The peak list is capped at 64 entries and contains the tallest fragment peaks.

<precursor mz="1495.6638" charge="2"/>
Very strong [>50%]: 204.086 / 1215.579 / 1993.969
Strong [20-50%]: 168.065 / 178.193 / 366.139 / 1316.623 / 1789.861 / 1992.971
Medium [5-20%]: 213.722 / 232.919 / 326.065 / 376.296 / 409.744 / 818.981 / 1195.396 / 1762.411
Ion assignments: none made
Possible identities: unidentified
Measured neutral mass: 2989.313 Da

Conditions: Sample organism: Homo sapiens. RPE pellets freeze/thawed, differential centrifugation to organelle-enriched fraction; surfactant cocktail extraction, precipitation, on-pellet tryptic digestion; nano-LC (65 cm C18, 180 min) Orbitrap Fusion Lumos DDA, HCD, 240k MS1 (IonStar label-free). Conditions of this sample: material: retinal pigment epithelium, organelle-enriched fraction; clinical group: early AMD (Minnesota Grading System stage 2). Proteolysis was carried out with trypsin. Which instrument? Orbitrap Fusion Lumos.